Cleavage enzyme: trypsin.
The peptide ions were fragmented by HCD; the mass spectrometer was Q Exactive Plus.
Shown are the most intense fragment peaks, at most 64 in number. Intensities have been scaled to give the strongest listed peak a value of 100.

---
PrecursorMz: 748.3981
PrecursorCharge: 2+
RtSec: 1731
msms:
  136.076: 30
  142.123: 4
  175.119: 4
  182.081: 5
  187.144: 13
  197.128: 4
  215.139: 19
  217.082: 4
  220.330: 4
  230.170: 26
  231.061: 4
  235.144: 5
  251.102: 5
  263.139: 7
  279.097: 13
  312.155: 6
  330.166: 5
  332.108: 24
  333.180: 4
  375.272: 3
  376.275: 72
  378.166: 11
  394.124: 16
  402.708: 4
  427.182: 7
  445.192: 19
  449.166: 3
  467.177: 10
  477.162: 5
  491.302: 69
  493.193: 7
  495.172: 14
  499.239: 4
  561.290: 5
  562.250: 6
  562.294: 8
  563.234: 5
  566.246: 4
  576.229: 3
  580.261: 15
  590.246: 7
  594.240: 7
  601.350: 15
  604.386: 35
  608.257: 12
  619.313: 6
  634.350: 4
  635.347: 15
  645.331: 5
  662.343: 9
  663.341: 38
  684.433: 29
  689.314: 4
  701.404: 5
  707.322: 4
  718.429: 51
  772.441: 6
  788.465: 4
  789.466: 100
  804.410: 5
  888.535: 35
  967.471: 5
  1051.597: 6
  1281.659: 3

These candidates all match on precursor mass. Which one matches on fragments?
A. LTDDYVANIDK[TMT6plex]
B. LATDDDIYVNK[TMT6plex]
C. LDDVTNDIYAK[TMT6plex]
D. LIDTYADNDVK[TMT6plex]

The peptide is LTDDYVANIDK[TMT6plex] (A). For the b and y ions, the match counts are 13 for A, 1 for B, 2 for C and 1 for D.

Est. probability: 0.99
Peak annotations:
- 136.076: immonium Y
- 187.144: a2
- 197.128: b2-H2O
- 215.139: b2
- 217.082: int(TD)
- 230.170: cleaved tag
- 231.061: int(DD)
- 235.144: int(YV-CO)
- 251.102: int(DY-CO)
- 263.139: int(YV)
- 279.097: int(DY)
- 312.155: b3-H2O
- 330.166: b3
- 332.108: int(TDD)
- 376.275: y1
- 378.166: int(DYV)
- 394.124: int(DDY)
- 427.182: b4-H2O
- 445.192: b4
- 491.302: y2
- 493.193: int(DDYV)
- 495.172: int(TDDY)
- 580.261: a5
- 590.246: b5-H2O
- 604.386: y3
- 608.257: b5
- 689.314: b6-H2O
- 701.404: y4-NH3
- 707.322: b6
- 718.429: y4
- 772.441: y5-NH3
- 789.466: y5
- 888.535: y6
- 1051.597: y7
- 1281.659: y9